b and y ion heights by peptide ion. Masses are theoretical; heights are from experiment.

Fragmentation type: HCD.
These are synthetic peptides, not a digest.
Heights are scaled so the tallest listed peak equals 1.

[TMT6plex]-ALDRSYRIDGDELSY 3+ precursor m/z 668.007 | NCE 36
182.08:1.000 y1
269.11:0.691 y2
301.21:0.109 b1
343.21:0.164 b4++
386.73:0.036 b5++
414.29:0.073 b2
468.26:0.036 b6++
529.32:0.382 b3
546.31:0.073 b7++
602.85:0.018 b8++
660.37:0.218 b9++
688.88:0.036 b10++
746.39:0.400 b11++
810.91:0.200 b12++
867.45:0.036 b13++

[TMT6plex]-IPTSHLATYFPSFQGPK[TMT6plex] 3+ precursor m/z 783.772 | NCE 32
343.25:0.149 b1
376.28:0.162 y1
383.23:0.635 b5++
403.24:0.014 y5++
439.77:0.500 b6++
473.33:0.311 y2
475.29:0.567 b7++
495.28:0.243 y7++
525.81:0.500 b8++
530.35:0.581 y3
541.35:0.027 b3
568.82:0.081 y8++
607.34:0.203 b9++
628.39:0.203 b4
658.41:0.216 y4
680.88:0.162 b10++
765.45:0.216 b5
772.92:0.014 b12++
805.48:0.162 y5
878.53:0.095 b6
892.51:0.176 y6
910.48:0.027 b14++
949.57:0.068 b7
989.56:1.000 y7
1050.61:0.054 b8
1136.63:0.189 y8
1213.68:0.068 b9
1299.69:0.054 y9
1360.75:0.095 b10
1400.74:0.068 y10
1471.78:0.027 y11

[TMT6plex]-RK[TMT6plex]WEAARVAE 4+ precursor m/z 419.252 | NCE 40
148.06:1.000 y1
193.64:0.254 b1++
219.10:0.356 y2
248.51:0.051 b2+++
310.54:0.085 b3+++
353.56:0.475 b4+++
372.27:0.153 b2++
377.23:0.288 b5+++
386.27:0.136 b1
400.91:0.458 b6+++
452.95:0.136 b7+++
474.27:0.186 y4
485.97:0.237 b8+++
529.83:0.203 b4++
545.30:0.491 y5
565.35:0.153 b5++
600.87:0.441 b6++
616.34:1.000 y6
644.86:0.102 y9++
745.38:0.288 y7
931.46:0.136 y8

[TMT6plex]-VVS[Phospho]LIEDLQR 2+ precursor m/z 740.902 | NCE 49
175.12:1.000 y1
303.18:0.140 y2
329.24:0.790 b1
416.26:0.860 y3
428.31:0.270 b2
531.29:0.160 y4
660.33:0.030 y5
773.42:0.020 y6
886.50:0.020 y7

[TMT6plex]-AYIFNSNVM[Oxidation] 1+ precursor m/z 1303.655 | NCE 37
166.05:0.020 y1
265.12:0.020 y2
301.21:0.480 b1
464.27:1.000 b2
577.35:0.590 b3
724.42:0.290 b4
838.47:0.270 b5
925.50:0.140 b6
1039.54:0.130 b7
1138.61:0.020 b8

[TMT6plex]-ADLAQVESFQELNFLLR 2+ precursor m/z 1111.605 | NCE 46
175.12:0.220 y1
288.20:0.030 y2
301.21:0.160 b1
401.29:0.040 y3
416.23:1.000 b2
529.32:0.240 b3
548.36:0.030 y4
600.36:0.270 b4
662.40:0.020 y5
728.41:0.290 b5
775.48:0.060 y6
827.48:0.080 b6
904.53:0.010 y7
956.53:0.050 b7
1043.56:0.030 b8
1179.65:0.010 y9

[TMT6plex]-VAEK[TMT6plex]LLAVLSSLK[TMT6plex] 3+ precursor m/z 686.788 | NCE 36
329.24:0.150 b1
376.28:0.310 y1
443.79:0.240 b4++
489.36:0.190 y2
500.33:0.190 b5++
556.88:0.700 b6++
576.39:0.220 y3
592.39:1.000 b7++
641.93:0.650 b8++
663.42:0.590 y4
698.47:0.460 b9++
741.99:0.100 b10++
776.51:0.490 y5
842.04:0.100 b12++
865.56:0.190 y12++
875.58:0.230 y6
946.61:0.220 y7
1059.70:0.150 y8

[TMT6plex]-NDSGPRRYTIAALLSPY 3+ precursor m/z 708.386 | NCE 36
182.08:0.050 y1
279.13:1.000 y2
344.21:0.030 b1
366.17:0.120 y3
459.24:0.320 b2
506.78:0.010 b7++
546.27:0.010 b3
603.29:0.010 b4
695.38:0.020 b10++
730.89:0.070 b11++
766.41:0.220 b12++
822.95:0.220 b13++
832.96:0.080 y15++
879.50:0.110 b14++
923.01:0.060 b15++

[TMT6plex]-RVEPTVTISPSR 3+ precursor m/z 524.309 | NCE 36
175.12:0.370 y1
193.64:0.110 b1++
243.17:0.020 b2++
280.16:0.020 y5++
307.69:1.000 b3++
356.22:0.090 b4++
359.20:0.260 y3
386.27:0.020 b1
406.75:0.400 b5++
446.24:0.710 y4
456.28:0.280 b6++
479.27:0.020 y9++
506.80:0.530 b7++
559.32:0.460 y5
563.35:0.200 b8++
606.86:0.290 b9++
614.38:0.090 b3
655.39:0.020 b10++
660.37:0.880 y6
698.90:0.050 b11++
759.44:0.270 y7
812.48:0.160 b5
860.48:0.110 y8
911.55:0.070 b6
957.54:0.450 y9
1012.60:0.130 b7
1086.58:0.020 y10
1185.65:0.010 y11
1212.71:0.020 b9

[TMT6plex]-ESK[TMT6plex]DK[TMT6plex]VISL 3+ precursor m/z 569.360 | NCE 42
132.10:0.050 y1
219.13:0.160 y2
332.22:0.040 y3
359.21:0.320 b1
402.26:0.050 b3++
446.24:0.080 b2
459.77:1.000 b4++
630.92:0.040 y7++
638.40:0.060 b5++
674.43:0.160 y8++
687.93:0.070 b6++
788.54:0.240 y5
903.57:0.040 y6
918.53:0.060 b4

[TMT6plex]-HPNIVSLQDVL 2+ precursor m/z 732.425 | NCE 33
132.10:0.033 y1
231.17:0.077 y2
367.23:0.527 b1
395.74:0.406 b5++
439.26:0.561 b6++
474.26:0.033 y4
495.80:0.066 b7++
559.83:0.165 b8++
578.32:0.143 b3
617.34:1.000 b9++
691.41:0.374 b4
790.48:0.725 b5
877.51:0.264 b6
990.59:0.187 b7
1118.65:0.055 b8
1233.68:0.132 b9